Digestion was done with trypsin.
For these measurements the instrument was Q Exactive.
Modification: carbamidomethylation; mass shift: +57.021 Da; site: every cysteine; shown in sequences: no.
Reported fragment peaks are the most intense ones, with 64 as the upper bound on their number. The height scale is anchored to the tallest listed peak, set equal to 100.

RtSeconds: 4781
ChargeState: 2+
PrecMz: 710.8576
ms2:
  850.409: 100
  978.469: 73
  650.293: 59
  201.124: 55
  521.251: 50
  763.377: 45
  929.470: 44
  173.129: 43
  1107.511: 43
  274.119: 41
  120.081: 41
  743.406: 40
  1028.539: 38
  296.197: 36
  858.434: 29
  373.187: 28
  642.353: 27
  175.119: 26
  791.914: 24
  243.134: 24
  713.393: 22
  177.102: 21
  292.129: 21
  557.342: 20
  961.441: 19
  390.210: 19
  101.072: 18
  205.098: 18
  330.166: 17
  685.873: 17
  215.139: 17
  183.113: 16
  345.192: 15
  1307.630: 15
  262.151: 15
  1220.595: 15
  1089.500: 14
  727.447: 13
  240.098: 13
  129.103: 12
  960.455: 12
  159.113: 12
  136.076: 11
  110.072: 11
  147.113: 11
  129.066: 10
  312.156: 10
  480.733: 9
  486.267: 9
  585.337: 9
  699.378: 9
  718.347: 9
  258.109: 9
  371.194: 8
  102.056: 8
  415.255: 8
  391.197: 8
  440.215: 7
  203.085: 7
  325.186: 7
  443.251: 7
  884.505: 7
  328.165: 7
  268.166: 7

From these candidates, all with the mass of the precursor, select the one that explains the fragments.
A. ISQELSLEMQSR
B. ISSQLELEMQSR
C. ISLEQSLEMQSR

Final answer: C, ISLEQSLEMQSR. Ion types: b and y; matched: 10 for A, 9 for B and 13 for C.

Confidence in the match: high
Assigned peaks: 175.119 [y1], 262.151 [y2], 390.210 [y3], 521.251 [y4], 650.293 [y5], 763.377 [y6], 850.409 [y7], 978.469 [y8], 1107.511 [y9], 1220.595 [y10], 1307.630 [y11], 201.124 [b2], 443.251 [b4], 373.187 [y3-NH3], 960.455 [y8-H2O], 961.441 [y8-NH3], 480.733 [y8-H2O++], 1089.500 [y9-H2O], 183.113 [b2-H2O], 296.197 [b3-H2O], 173.129 [a2], 415.255 [a4], 215.139 [internal LE-CO], 240.098 [internal EQ-H2O], 243.134 [internal LE], 258.109 [internal EQ], 312.156 [internal SLE-H2O], 330.166 [internal SLE], 371.194 [internal LEQ], 101.072 [Imm-Q], 102.056 [Imm-E]
Likely interfering peptide: GFSVVADTPELQR, charge 2, m/z 709.87; its peaks: 205.098 [b2], 292.129 [b3], 391.197 [b4], 642.353 [y5], 743.406 [y6], 858.434 [y7], 929.470 [y8], 1028.539 [y9]